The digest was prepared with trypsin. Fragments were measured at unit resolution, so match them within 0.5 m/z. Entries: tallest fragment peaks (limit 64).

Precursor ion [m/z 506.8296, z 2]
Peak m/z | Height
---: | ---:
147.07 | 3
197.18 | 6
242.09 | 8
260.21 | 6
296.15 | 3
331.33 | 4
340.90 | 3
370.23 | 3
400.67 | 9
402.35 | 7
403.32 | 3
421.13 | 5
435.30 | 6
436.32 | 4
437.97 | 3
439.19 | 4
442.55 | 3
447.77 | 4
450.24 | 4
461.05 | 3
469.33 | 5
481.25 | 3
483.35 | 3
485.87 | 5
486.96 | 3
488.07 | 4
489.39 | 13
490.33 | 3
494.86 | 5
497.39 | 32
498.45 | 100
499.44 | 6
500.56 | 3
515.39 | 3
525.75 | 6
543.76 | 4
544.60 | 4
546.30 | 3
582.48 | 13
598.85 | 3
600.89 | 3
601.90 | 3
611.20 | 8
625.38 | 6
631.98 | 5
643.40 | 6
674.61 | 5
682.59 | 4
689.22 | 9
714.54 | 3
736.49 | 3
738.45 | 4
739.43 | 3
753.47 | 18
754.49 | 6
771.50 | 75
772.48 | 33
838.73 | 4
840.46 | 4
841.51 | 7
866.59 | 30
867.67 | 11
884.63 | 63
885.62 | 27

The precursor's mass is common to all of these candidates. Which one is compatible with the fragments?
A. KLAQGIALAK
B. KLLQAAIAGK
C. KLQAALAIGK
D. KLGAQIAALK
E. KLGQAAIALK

D, sequence KLGAQIAALK.

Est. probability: 0.99
Peak assignments: 147.07 = y1; 260.21 = y2; 331.33 = y3; 370.23 = b4; 402.35 = y4; 481.25 = b5-NH3; 515.39 = y5; 643.40 = y6; 682.59 = b7; 714.54 = y7; 736.49 = b8-NH3; 753.47 = b8; 771.50 = y8; 772.48 = y8 isotope; 866.59 = b9; 867.67 = b9 isotope; 884.63 = y9; 885.62 = y9 isotope